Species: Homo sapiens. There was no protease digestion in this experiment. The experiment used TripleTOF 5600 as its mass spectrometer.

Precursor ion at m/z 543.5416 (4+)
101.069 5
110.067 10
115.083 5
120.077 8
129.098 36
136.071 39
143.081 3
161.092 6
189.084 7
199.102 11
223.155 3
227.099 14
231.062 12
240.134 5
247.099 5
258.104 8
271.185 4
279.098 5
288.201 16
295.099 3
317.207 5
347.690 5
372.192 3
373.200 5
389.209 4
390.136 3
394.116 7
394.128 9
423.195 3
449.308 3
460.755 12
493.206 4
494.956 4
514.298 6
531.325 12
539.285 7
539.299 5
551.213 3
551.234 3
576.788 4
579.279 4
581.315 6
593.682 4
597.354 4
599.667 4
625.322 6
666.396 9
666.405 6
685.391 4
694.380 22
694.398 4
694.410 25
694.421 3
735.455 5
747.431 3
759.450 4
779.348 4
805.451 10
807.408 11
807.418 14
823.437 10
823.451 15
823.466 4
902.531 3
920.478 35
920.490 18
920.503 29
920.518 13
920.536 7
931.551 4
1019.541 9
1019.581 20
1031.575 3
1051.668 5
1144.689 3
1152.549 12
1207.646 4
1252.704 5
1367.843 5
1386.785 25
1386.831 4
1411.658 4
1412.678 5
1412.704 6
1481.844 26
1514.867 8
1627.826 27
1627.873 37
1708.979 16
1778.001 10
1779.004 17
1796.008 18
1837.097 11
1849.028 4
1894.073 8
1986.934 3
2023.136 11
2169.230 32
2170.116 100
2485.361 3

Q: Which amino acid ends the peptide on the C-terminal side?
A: It is leucine or isoleucine (L/I).

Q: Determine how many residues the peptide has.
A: Length: 18 residues.

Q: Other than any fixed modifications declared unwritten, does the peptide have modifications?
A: No, none to report.

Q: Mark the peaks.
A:
288.201: y2 +RL
531.325: y4 +KD
694.380: y5 +Y
347.690: y5++
823.437: y6 +E
920.478: y7 +P
460.755: y7++
1019.541: y8 +V
625.322: y10++ +DD
1412.678: y11 +Y
189.084: b2 +ST
759.450: b7
1152.549: b10 +YDD
576.788: b10++
271.185: y2-NH3
805.451: y6-H2O
514.298: b5-H2O
161.092: a2
539.285: precursor-NH3++++
101.069: immonium Q

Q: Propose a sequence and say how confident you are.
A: STKKSVQYDDVPEYKDRL [secure, 99%]